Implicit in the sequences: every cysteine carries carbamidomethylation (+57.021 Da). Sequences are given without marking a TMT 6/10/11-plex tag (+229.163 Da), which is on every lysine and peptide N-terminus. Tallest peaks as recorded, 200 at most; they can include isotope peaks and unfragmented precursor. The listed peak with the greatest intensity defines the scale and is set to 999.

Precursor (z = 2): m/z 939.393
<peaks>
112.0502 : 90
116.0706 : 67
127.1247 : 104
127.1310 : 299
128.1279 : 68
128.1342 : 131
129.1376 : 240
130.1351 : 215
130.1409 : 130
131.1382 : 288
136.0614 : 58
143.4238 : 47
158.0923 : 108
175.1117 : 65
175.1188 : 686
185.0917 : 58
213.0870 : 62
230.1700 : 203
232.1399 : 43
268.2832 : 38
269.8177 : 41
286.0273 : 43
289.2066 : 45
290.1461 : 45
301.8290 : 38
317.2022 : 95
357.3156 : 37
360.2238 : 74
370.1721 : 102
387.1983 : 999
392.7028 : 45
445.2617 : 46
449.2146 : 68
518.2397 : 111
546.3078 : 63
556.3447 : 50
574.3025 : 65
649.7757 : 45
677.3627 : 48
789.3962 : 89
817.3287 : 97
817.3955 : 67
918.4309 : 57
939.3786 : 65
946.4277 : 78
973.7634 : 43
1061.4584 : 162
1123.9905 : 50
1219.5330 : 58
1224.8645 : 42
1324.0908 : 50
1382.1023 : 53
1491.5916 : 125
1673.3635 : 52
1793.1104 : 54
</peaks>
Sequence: SQENEEDGEEDPDR
Chance of being right: 0.99
Molecular formula: C70[13C]4H113N20[15N]O36 | Calculated mass: 1876.7762 Da | Intensity explained: 76% | Protein: Presenilin-2 (PSEN2, P49810) | Location: 49-62 | Taxon: Homo sapiens | Precursor neutral mass: 1876.771 Da | Order not shown by the fragments: N4-E5, G8-D11
Assignments: 127.1247: reporter ion, 127.1310: reporter ion, 128.1279: reporter ion, 128.1342: reporter ion, 129.1376: reporter ion, 130.1351: reporter ion, 130.1409: reporter ion, 131.1382: reporter ion, 158.0923: y1-NH3, 175.1188: y1, 185.0917: internal DP-CO, 213.0870: internal DP, 230.1700: intact tag, 289.2066: a1, 290.1461: y2, 317.2022: b1, 370.1721: y3-NH3, 387.1983: y3, 445.2617: b2, 546.3078: a3, 574.3025: b3, 789.3962: a5, 817.3287: y7, 817.3955: b5, 918.4309: a6, 946.4277: b6, 1061.4584: b7, 1491.5916: b11

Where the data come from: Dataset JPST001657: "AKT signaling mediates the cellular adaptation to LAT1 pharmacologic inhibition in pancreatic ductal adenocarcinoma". This sample is of Homo sapiens origin. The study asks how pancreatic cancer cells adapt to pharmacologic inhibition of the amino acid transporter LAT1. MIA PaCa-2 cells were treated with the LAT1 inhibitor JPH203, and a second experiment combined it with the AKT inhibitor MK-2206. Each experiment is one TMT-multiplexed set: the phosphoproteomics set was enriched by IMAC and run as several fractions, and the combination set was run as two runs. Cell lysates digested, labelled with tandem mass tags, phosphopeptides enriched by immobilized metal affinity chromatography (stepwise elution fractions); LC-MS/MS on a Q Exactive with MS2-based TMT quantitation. Sample details: strain: MIA PaCa-2; material: cells. Digestion of the proteins employed trypsin. Instrument used: Q Exactive.